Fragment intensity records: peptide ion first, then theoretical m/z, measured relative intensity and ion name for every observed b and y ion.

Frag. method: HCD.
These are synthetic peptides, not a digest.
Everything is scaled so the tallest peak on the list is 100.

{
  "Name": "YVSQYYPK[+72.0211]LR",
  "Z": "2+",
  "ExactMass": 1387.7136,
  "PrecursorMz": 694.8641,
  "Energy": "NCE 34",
  "ms2": {"175.119": [18, "y1"], "263.139": [24, "b2"], "288.203": [3, "y2"], "350.171": [4, "b3"], "478.230": [3, "b4"], "488.319": [2, "y3"], "585.372": [71, "y4"], "641.293": [2, "b5"], "748.435": [52, "y5"], "911.499": [61, "y6"], "1039.557": [16, "y7"], "1126.589": [100, "y8"], "1225.658": [3, "y9"]}
}

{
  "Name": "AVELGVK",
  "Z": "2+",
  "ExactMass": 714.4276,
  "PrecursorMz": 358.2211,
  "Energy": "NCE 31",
  "ms2": {"147.113": [19, "y1"], "171.113": [29, "b2"], "208.647": [1, "y4²⁺"], "246.181": [4, "y2"], "300.155": [13, "b3"], "303.203": [17, "y3"], "322.703": [2, "y6²⁺"], "416.287": [17, "y4"], "470.261": [1, "b5"], "545.329": [100, "y5"], "644.398": [17, "y6"]}
}

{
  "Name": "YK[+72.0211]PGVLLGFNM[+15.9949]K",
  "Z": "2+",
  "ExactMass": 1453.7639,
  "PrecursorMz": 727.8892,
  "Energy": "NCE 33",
  "ms2": {"147.113": [17, "y1"], "364.187": [40, "b2"], "408.191": [13, "y3"], "546.299": [9, "y10²⁺"], "612.281": [36, "y5"], "725.365": [17, "y6"], "838.449": [9, "y7"], "1091.592": [100, "y10"]}
}

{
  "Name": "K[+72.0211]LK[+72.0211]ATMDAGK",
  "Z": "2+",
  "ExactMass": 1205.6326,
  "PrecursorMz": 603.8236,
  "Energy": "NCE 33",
  "ms2": {"147.113": [17, "y1"], "204.134": [19, "y2"], "275.171": [31, "y3"], "314.207": [23, "b2"], "390.198": [18, "y4"], "447.223": [5, "y8²⁺"], "503.766": [2, "y9²⁺"], "514.324": [36, "b3"], "521.239": [15, "y5"], "585.361": [3, "b4"], "622.286": [39, "y6"], "686.408": [2, "b5"], "693.324": [67, "y7"], "817.449": [1, "b6"], "893.440": [100, "y8"], "932.476": [3, "b7"], "1006.524": [32, "y9"]}
}

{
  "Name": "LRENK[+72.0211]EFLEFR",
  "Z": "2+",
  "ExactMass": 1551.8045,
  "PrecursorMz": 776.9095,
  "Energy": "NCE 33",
  "ms2": {"175.119": [52, "y1"], "270.192": [6, "b2"], "322.187": [100, "y2"], "399.235": [3, "b3"], "421.722": [4, "b6²⁺"], "451.230": [13, "y3"], "495.256": [3, "b7²⁺"], "513.278": [6, "b4"], "551.798": [2, "b8²⁺"], "564.314": [7, "y4"], "711.382": [25, "y5"], "720.367": [5, "y10²⁺"], "840.425": [20, "y6"], "842.437": [27, "b6"], "989.505": [17, "b7"], "1040.541": [13, "y7"], "1102.589": [17, "b8"], "1154.584": [17, "y8"], "1231.632": [85, "b9"], "1283.627": [35, "y9"], "1378.700": [15, "b10"]}
}

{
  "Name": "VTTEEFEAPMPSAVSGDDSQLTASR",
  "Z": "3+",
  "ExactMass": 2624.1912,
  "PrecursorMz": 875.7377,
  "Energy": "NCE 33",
  "ms2": {"175.119": [11, "y1"], "201.123": [4, "b2"], "262.151": [10, "y2"], "333.188": [9, "y3"], "338.193": [2, "y6²⁺"], "431.214": [3, "b4"], "434.236": [17, "y4"], "547.320": [13, "y5"], "560.256": [3, "b5"], "675.378": [4, "y6"], "745.858": [16, "y15²⁺"], "762.410": [27, "y7"], "811.378": [3, "y16²⁺"], "836.367": [6, "b7"], "877.437": [20, "y8"], "907.404": [19, "b8"], "992.464": [14, "y9"], "1004.457": [2, "b9"], "1049.486": [51, "y10"], "1135.498": [11, "b10"], "1136.518": [100, "y11"], "1235.586": [21, "y12"], "1306.623": [9, "y13"], "1393.655": [6, "y14"], "1490.708": [14, "y15"]}
}

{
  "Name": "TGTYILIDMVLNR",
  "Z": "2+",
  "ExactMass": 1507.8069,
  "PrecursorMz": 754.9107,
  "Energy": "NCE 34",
  "ms2": {"159.076": [2, "b2"], "175.119": [23, "y1"], "402.246": [3, "y3"], "423.187": [9, "b4"], "632.355": [2, "y5"], "747.382": [55, "y6"], "860.466": [5, "y7"], "1008.507": [100, "b9"]}
}

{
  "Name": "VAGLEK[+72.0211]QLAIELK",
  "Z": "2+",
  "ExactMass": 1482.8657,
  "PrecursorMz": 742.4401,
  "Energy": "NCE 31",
  "ms2": {"147.113": [47, "y1"], "171.113": [83, "b2"], "228.134": [100, "b3"], "260.197": [54, "y2"], "341.218": [20, "b4"], "389.239": [44, "y3"], "399.721": [1, "b7²⁺"], "456.263": [6, "b8²⁺"], "470.261": [7, "b5"], "491.782": [1, "b9²⁺"], "502.324": [37, "y4"], "507.813": [9, "y8²⁺"], "572.335": [8, "y9²⁺"], "573.361": [47, "y5"], "628.877": [6, "y10²⁺"], "657.387": [4, "y11²⁺"], "670.377": [7, "b6"], "686.445": [41, "y6"], "692.906": [2, "y12²⁺"], "814.503": [46, "y7"], "911.520": [5, "b8"], "982.557": [5, "b9"], "1014.619": [49, "y8"], "1095.641": [2, "b10"], "1143.662": [45, "y9"], "1224.683": [2, "b11"], "1256.746": [6, "y10"], "1313.767": [20, "y11"], "1384.805": [7, "y12"]}
}

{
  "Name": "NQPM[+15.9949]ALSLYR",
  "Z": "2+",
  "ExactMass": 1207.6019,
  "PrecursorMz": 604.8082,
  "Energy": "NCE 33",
  "ms2": {"175.119": [31, "y1"], "243.109": [39, "b2"], "338.182": [13, "y2"], "435.231": [4, "y7²⁺"], "451.266": [8, "y3"], "483.758": [88, "y8²⁺"], "538.298": [36, "y4"], "651.382": [25, "y5"], "722.420": [53, "y6"], "869.455": [23, "y7"], "966.508": [100, "y8"]}
}

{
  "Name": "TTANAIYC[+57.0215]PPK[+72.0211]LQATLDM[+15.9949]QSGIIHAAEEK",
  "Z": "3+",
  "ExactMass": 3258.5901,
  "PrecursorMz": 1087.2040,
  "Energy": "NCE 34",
  "ms2": {"147.113": [43, "y1"], "203.103": [25, "b2"], "276.155": [23, "y2"], "388.183": [23, "b4"], "459.220": [61, "b5"], "476.235": [28, "y4"], "547.272": [42, "y5"], "572.304": [23, "b6"], "684.331": [69, "y6"], "797.415": [36, "y7"], "1054.553": [18, "y10"], "1183.107": [100, "y21²⁺"]}
}

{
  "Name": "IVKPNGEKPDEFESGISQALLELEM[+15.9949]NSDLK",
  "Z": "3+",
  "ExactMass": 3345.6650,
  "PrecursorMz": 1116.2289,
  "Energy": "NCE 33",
  "ms2": {"147.113": [69, "y1"], "213.160": [48, "b2"], "260.197": [35, "y2"], "576.299": [30, "y5"], "723.334": [40, "y6"], "852.377": [41, "y7"], "965.461": [100, "y8"], "1094.503": [85, "y9"], "1207.588": [97, "y10"], "1320.672": [53, "y11"], "1391.709": [43, "y12"], "1606.799": [63, "y14"]}
}

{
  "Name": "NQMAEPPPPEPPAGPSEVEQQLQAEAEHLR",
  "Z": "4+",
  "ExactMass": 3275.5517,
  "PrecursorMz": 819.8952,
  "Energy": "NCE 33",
  "ms2": {"175.119": [13, "y1"], "243.109": [35, "b2"], "288.203": [6, "y2"], "313.174": [2, "y5²⁺"], "374.149": [20, "b3"], "413.214": [4, "y7²⁺"], "425.262": [14, "y3"], "445.186": [13, "b4"], "477.244": [3, "y8²⁺"], "533.786": [4, "y9²⁺"], "554.305": [4, "y4"], "574.229": [26, "b5"], "625.342": [20, "y5"], "671.282": [27, "b6"], "729.366": [19, "y20³⁺"], "754.384": [23, "y6"], "768.334": [15, "b7"], "775.900": [2, "y13²⁺"], "825.421": [51, "y7"], "837.082": [3, "y23³⁺"], "840.421": [3, "y14²⁺"], "865.387": [11, "b8"], "932.463": [7, "y16²⁺"], "953.480": [48, "y8"], "960.974": [8, "y17²⁺"], "996.493": [3, "y18²⁺"], "1045.019": [22, "y19²⁺"], "1066.564": [27, "y9"], "1091.483": [8, "b10"], "1093.545": [100, "y20²⁺"], "1194.623": [10, "y10"], "1206.593": [11, "y22²⁺"], "1255.120": [15, "y23²⁺"], "1322.681": [7, "y11"], "1451.724": [6, "y12"], "1550.792": [4, "y13"]}
}

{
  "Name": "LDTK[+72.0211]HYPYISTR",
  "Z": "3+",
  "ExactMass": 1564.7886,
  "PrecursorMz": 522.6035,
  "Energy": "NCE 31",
  "ms2": {"175.119": [80, "y1"], "182.103": [2, "y3²⁺"], "229.118": [69, "b2"], "238.645": [3, "y4²⁺"], "276.167": [28, "y2"], "334.174": [10, "b5²⁺"], "363.199": [62, "y3"], "368.703": [21, "y6²⁺"], "415.706": [10, "b6²⁺"], "476.283": [70, "y4"], "518.764": [23, "y8²⁺"], "545.764": [1, "b8²⁺"], "618.822": [7, "y9²⁺"], "639.346": [50, "y5"], "667.341": [12, "b5"], "669.346": [26, "y10²⁺"], "696.346": [11, "b11²⁺"], "726.859": [41, "y11²⁺"], "736.399": [100, "y6"], "830.404": [34, "b6"], "899.462": [49, "y7"], "1036.521": [24, "y8"], "1090.520": [5, "b8"]}
}

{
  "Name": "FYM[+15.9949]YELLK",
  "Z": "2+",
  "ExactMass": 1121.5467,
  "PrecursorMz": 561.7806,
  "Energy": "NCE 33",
  "ms2": {"147.113": [52, "y1"], "260.197": [38, "y2"], "311.139": [19, "b2"], "373.281": [25, "y3"], "458.174": [16, "b3"], "488.246": [16, "y7²⁺"], "502.324": [24, "y4"], "621.238": [4, "b4"], "665.387": [75, "y5"], "750.280": [9, "b5"], "812.422": [100, "y6"], "975.486": [40, "y7"]}
}